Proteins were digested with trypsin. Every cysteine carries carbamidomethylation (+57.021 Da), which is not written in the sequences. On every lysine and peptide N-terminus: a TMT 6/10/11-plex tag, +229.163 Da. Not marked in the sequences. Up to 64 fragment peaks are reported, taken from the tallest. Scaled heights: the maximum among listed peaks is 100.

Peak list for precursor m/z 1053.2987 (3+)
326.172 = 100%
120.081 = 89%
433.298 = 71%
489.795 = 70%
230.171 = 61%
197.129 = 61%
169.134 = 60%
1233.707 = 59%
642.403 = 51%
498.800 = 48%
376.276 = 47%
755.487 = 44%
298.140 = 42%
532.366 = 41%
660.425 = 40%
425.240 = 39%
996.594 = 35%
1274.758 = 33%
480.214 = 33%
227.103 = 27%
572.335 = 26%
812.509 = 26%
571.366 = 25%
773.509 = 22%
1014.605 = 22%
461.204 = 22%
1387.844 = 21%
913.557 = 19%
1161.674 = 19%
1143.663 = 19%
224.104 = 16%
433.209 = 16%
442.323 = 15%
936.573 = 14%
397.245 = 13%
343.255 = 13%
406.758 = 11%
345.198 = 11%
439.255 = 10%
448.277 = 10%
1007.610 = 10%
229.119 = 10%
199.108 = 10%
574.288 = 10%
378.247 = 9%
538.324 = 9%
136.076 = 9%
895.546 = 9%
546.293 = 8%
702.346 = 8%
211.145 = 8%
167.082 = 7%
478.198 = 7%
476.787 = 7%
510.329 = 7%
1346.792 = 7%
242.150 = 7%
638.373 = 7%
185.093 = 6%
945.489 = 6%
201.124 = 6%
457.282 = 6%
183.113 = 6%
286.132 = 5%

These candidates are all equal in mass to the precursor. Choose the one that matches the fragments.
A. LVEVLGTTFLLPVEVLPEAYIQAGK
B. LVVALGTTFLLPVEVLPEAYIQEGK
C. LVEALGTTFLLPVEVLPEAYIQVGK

C - LVEALGTTFLLPVEVLPEAYIQVGK.

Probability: 90%
Peak labels:
120.08: immonium F
136.08: immonium Y
169.13: int. PV-CO
197.13: int. PV
199.11: int. PE-CO
201.12: int. VE-CO
211.15: int. LP
227.10: int. PE
229.12: int. VE
230.17: intact tag
242.15: int. IQ
298.14: int. PEA
326.17: int. PVE
343.26: b1
376.28: y1
425.24: int. PVEV
433.30: y2
439.26: int. LPVE
442.32: b2
461.20: int. PEAY
532.37: y3
538.32: int. PVEVL
571.37: b3
574.29: int. PEAYI
642.40: b4
660.43: y4
702.35: int. PEAYIQ
755.49: b5
773.51: y5
812.51: b6
895.55: b7-H2O
913.56: b7
936.57: y6
996.59: b8-H2O
1007.61: y7
1014.61: b8
1143.66: b9-H2O
1161.67: b9
1233.71: y9
1274.76: b10
1346.79: y10
1387.84: b11